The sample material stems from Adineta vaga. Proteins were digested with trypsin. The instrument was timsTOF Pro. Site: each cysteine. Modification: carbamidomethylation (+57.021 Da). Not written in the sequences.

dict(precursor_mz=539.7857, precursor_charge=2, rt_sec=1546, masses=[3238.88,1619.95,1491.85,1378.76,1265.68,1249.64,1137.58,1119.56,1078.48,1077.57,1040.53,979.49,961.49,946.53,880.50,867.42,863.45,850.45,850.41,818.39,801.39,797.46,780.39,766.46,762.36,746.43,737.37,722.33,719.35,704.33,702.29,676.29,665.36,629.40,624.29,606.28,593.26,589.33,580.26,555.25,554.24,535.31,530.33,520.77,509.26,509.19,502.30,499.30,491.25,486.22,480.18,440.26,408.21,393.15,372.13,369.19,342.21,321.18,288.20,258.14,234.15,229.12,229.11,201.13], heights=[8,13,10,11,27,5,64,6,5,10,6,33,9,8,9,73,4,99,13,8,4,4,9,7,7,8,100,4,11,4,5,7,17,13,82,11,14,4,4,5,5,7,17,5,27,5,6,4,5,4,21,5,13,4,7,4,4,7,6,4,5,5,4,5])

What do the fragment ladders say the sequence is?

The precursor ion at m/z 539.7857 carries charge 2+, so its neutral mass is 1077.557 Da.

y-ion ladder, read starting at the C-terminus, from H2O plus a proton (19.018):
y2 234.15: +215.13 = a gap (could be K + S, in either order)
y3 321.18: +87.03 = S
y4 408.21: +87.03 = S
y5 509.26: +101.05 = T
y6 624.29: +115.03 = D
y7 737.37: +113.08 = L/I
y8 850.45: +113.08 = L/I
y9 979.49: +129.04 = E
The last y ion falls 99.07 short of MH+, which corresponds to V

Series: b; read from: N-terminus; start: a proton (1.007):
b2 229.12: +228.11 = a gap (could be D + L/I, or E + V, or M + P, in either order)
b3 342.21: +113.09 = L/I

Reading, N- to C-terminus: VELLDTSS[gap 215.13] (unresolved stretches are given as masses). Each L may be isoleucine.

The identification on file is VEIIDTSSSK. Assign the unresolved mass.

The gap of 215.13 is SK, calculated 215.127.
Its calculated mass is 1077.555 Da, and the precursor gives 1077.557.

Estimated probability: 99%
Interpreted peaks: {"234.15": "y2 +SK", "321.18": "y3 +S", "408.21": "y4 +S", "509.26": "y5 +T", "624.29": "y6 +D", "737.37": "y7 +I", "369.19": "y7²⁺", "850.45": "y8 +I", "979.49": "y9 +E", "229.12": "b2 +VE", "342.21": "b3 +I", "491.25": "y5-H2O", "606.28": "y6-H2O", "719.35": "y7-H2O", "961.49": "y9-H2O", "201.13": "a2"}